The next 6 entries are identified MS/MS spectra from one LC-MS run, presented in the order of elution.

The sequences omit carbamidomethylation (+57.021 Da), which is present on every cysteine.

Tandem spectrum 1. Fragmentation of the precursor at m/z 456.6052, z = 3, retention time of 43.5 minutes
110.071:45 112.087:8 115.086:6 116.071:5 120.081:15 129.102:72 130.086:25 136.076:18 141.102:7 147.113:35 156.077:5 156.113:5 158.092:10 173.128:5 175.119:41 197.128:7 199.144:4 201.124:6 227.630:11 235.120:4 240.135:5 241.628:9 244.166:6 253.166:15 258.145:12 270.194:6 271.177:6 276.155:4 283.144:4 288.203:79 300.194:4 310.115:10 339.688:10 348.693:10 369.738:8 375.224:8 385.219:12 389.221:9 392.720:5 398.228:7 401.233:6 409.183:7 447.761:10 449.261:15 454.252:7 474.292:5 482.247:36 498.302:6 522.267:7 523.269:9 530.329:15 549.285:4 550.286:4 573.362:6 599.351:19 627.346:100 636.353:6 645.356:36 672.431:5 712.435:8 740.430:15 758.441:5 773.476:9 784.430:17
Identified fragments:
147.113 → y1
276.155 → y2
375.224 → y3
474.292 → y4
573.362 → y5
672.431 → y6
773.476 → y7
482.247 → b4
241.628 → b4++
348.693 → b6++
398.228 → b7++
447.761 → b8++
129.102 → y1-H2O
130.086 → y1-NH3
258.145 → y2-H2O
339.688 → b6-H2O++
389.221 → b7-H2O++
454.252 → a4
300.194 → internal TVV
110.071 → immonium H
112.087 → immonium R-NH3
Proposed sequence: RTSHITVVVVEK, 0.99
Modifications: none | Bond coverage: 8 of 11

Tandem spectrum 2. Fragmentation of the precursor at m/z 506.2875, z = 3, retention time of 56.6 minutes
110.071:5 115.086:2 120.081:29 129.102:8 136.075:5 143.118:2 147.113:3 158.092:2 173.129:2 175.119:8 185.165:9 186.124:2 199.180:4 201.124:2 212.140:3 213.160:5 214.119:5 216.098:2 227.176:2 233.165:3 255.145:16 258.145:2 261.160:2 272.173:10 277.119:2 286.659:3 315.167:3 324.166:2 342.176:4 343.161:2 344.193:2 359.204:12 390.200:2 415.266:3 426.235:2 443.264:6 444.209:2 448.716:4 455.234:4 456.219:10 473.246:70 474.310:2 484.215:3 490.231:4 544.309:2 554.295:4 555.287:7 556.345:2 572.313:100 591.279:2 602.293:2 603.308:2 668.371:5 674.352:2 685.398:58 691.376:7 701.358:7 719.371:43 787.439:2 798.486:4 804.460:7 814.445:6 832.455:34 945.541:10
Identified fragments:
175.119 → y1
272.173 → y2
359.204 → y3
473.246 → y4
685.398 → y6
798.486 → y7
344.193 → b3
443.264 → b4
286.659 → b5++
719.371 → b6
832.455 → b7
945.541 → b8
158.092 → y1-NH3
255.145 → y2-NH3
342.176 → y3-NH3
455.234 → y4-H2O
456.219 → y4-NH3
668.371 → y6-NH3
212.140 → b2-H2O
426.235 → b4-NH3
554.295 → b5-H2O
701.358 → b6-H2O
814.445 → b7-H2O
415.266 → a4
691.376 → a6
804.460 → a7
185.165 → internal IV-CO
186.124 → internal NV-CO
199.180 → internal II-CO
213.160 → internal IV
214.119 → internal NV
216.098 → internal TN
227.176 → internal II
233.165 → internal FI-CO
261.160 → internal FI
277.119 → internal EF
315.167 → internal TNV
343.161 → internal NVE
390.200 → internal EFI
444.209 → internal TNVE
490.231 → internal NVEF
120.081 → immonium F
Proposed sequence: KTNVEFIIVNSPR, 0.99
Modifications: none | Bond coverage: 10 of 12

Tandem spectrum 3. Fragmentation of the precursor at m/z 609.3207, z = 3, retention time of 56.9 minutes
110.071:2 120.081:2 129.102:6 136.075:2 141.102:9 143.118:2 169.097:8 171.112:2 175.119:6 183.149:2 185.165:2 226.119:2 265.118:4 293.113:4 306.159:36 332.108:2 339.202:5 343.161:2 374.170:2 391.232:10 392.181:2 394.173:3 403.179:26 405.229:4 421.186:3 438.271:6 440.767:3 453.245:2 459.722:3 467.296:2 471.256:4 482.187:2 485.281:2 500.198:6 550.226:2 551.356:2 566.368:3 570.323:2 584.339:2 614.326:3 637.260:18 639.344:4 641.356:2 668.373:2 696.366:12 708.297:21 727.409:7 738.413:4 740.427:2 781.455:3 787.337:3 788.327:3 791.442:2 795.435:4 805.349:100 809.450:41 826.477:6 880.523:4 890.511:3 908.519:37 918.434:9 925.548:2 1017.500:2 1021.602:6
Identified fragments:
175.119 → y1
306.159 → y2
421.186 → y3
550.226 → y4
637.260 → y5
708.297 → y6
805.349 → y7
403.179 → y7++
918.434 → y8
459.722 → y8++
1017.500 → y9
171.112 → b2
343.161 → b4
471.256 → b5
639.344 → b7
696.366 → b8
809.450 → b9
405.229 → b9++
908.519 → b10
1021.602 → b11
787.337 → y7-H2O
788.327 → y7-NH3
394.173 → y7-H2O++
453.245 → b5-H2O
791.442 → b9-H2O
890.511 → b10-H2O
143.118 → a2
668.373 → a8
781.455 → a9
880.523 → a10
141.102 → internal PA-CO
169.097 → internal PA
226.119 → internal PAG
332.108 → internal SED
339.202 → internal PAGL
438.271 → internal PAGLV
500.198 → internal PASED
551.356 → internal PAGLVL
Proposed sequence: LGGDKPAGLVLPASEDMR, 0.99
Modifications: none | Bond coverage: 14 of 17

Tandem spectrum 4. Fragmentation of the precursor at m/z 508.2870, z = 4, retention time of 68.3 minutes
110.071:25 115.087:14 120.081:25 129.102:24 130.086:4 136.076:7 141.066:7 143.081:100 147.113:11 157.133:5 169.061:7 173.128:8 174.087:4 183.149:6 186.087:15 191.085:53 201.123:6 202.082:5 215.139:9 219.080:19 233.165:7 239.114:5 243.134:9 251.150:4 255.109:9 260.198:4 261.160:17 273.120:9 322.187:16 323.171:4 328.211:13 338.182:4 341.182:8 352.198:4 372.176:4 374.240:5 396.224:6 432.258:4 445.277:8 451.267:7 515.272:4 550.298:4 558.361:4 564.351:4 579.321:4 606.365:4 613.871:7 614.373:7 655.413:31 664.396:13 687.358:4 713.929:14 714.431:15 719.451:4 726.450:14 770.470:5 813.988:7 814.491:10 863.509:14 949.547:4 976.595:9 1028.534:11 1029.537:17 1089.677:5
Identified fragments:
147.113 → y1
260.198 → y2
374.240 → y3
445.277 → y4
558.361 → y5
655.413 → y6
328.211 → y6++
726.450 → y7
863.509 → y8
432.258 → y8++
976.595 → y9
1089.677 → y10
613.871 → y11++
664.396 → y12++
713.929 → y13++
770.470 → y14++
813.988 → y15++
219.080 → b2
129.102 → y1-H2O
130.086 → y1-NH3
191.085 → a2
255.109 → internal ANS-H2O
273.120 → internal ANS
322.187 → internal LHA
338.182 → internal VTH
352.198 → internal THL
396.224 → internal PIAN
451.267 → internal IVTH
110.071 → immonium H
614.373 → y11++ iso1
714.431 → y13++ iso1
814.491 → y15++ iso1
Proposed sequence: SMANSIVTHLLHAPIANLK, 0.99
Modifications: none | Bond coverage: 16 of 18

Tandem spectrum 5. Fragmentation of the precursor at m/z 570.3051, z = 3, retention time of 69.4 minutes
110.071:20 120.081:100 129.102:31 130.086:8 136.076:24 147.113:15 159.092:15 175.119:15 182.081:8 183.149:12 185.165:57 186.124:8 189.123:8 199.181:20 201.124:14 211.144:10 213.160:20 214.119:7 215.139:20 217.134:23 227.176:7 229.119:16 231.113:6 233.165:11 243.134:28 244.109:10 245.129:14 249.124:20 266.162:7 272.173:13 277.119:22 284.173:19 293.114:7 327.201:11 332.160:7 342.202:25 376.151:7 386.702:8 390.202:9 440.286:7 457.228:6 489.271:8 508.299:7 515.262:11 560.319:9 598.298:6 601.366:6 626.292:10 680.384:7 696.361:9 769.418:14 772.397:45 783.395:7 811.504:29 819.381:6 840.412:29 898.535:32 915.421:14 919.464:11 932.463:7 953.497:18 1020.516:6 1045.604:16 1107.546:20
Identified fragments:
147.113 → y1
284.173 → y2
560.319 → y4
772.397 → y6
386.702 → y6++
919.464 → y7
1020.516 → y8
1107.546 → y9
213.160 → b2
342.202 → b3
489.271 → b4
129.102 → y1-H2O
130.086 → y1-NH3
266.162 → y2-H2O
185.165 → a2
376.151 → internal PDY
390.202 → internal IEF
626.292 → internal PDYLH
110.071 → immonium H
120.081 → immonium F
136.076 → immonium Y
Proposed sequence: VIEFISTFPDYLHK, 0.99
Modifications: none | Bond coverage: 10 of 13
Likely also present: GTGWIEILGSGMVHPR, charge 3, m/z 570.63; its peaks: y1 175.119, y2 272.173, y4 508.299, b5 515.262, y6 696.361, y7 783.395, y8 840.412, y9 953.497

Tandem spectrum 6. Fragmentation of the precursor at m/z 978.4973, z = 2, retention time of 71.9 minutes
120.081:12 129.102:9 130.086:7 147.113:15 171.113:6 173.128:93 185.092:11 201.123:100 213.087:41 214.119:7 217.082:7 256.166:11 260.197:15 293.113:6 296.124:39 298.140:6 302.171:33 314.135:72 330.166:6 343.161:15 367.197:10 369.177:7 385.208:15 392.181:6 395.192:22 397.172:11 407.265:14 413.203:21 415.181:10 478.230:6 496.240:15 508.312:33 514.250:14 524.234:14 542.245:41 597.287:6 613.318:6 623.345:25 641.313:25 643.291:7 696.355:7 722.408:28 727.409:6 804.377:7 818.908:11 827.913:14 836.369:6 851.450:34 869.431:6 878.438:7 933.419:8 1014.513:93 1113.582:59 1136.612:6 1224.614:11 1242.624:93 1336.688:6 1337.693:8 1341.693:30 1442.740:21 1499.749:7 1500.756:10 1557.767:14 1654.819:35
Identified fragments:
147.113 → y1
260.197 → y2
407.265 → y3
508.312 → y4
623.345 → y5
722.408 → y6
851.450 → y7
1014.513 → y8
1113.582 → y9
1242.624 → y10
1341.693 → y11
1442.740 → y12
1557.767 → y13
1654.819 → y14
827.913 → y14++
878.438 → y15++
201.123 → b2
302.171 → b3
514.250 → b5
129.102 → y1-H2O
130.086 → y1-NH3
1224.614 → y10-H2O
818.908 → y14-H2O++
869.431 → y15-H2O++
496.240 → b5-H2O
597.287 → b6-H2O
696.355 → b7-H2O
173.128 → a2
185.092 → internal PD-CO
213.087 → internal PD
217.082 → internal DT
293.113 → internal YE
296.124 → internal TPD-H2O
314.135 → internal TPD
330.166 → internal TVE
392.181 → internal EVY
413.203 → internal PDTV
415.181 → internal TPDT
542.245 → internal PDTVE
641.313 → internal PDTVEV
120.081 → immonium F
Proposed sequence: SLTPDTVEVYEVDTFLK, 0.99
Modifications: none | Bond coverage: 15 of 16

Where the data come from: The protein sample was treated with trypsin for digestion. MS instrument: Orbitrap Exploris 480 | fragmentation: HCD.